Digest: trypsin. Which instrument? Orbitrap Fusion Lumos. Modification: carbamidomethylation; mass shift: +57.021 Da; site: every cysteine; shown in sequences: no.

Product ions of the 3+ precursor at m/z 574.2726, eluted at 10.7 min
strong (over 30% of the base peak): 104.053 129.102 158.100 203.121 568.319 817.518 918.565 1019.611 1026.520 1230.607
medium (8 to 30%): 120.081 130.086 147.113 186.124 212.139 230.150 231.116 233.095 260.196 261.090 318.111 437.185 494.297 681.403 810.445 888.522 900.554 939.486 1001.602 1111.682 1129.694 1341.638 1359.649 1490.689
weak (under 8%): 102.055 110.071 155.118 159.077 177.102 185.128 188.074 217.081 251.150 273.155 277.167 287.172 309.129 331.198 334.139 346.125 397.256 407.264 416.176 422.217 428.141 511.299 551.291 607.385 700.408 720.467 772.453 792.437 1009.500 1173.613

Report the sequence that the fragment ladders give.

The precursor, m/z 574.2726 with charge state 3+, has neutral mass 1719.796 Da.

y series, read from the C-terminus, starting from water plus a proton (19.018):
y1 147.113: +128.095 = K
y2 260.196: +113.083 = L/I
y3 397.256: +137.060 = H
y4 511.299: +114.043 = N
y5 568.319: +57.020 = G
y6 681.403: +113.084 = L/I
y7 810.445: +129.042 = E
y8 939.486: +129.041 = E
y9 1026.520: +87.034 = S
y11 1230.607: +204.087 = possibly F + G
y12 1359.649: +129.042 = E
y13 1490.689: +131.040 = M
Step from the final y ion to the whole peptide (MH+): 230.11 = possibly M + V

These steps get as far as {230.11}ME{204.087}SEELGNHLK, leaving the gaps open. L stands for leucine or isoleucine, which have the same mass.

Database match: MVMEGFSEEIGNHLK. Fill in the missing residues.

MV accounts for the 230.11 gap (calc. 230.109).
GF accounts for the 204.087 gap (calc. 204.090).
Total: 1719.796 Da calculated, 1719.796 Da from the precursor.

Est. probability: 0.99
Peak labels: imm(E) 102.055, imm(M) 104.053, imm(H) 110.071, imm(F) 120.081, y1-H2O+ 129.102, y1-NH3+ 130.086, y1+ 147.113, a2+ 203.121, internal-SE 217.081, b2+ 231.116, internal-ME-CO 233.095, internal-HL 251.150, y2+ 260.196, internal-ME 261.090, internal-GNH 309.129, internal-MEG 318.111, internal-EGF 334.139, internal-SEE 346.125, y3+ 397.256, internal-IGNH 422.217, y4+ 511.299, y5-NH3+ 551.291, y5+ 568.319, y6+ 681.403, y7-H2O+ 792.437, y7+ 810.445, y8+ 939.486, y9-NH3+ 1009.500, y9+ 1026.520, y11+ 1230.607, y12-H2O+ 1341.638, y12+ 1359.649, y13+ 1490.689
Probable co-eluting peptide: KTTPLLSFLK (2+, m/z 574.36): b2+ 230.150, b3+ 331.198, y3+ 407.264, y4+ 494.297, y5+ 607.385, y6+ 720.467, y7+ 817.518, b8+ 888.522, y8+ 918.565, b9+ 1001.602, y9+ 1019.611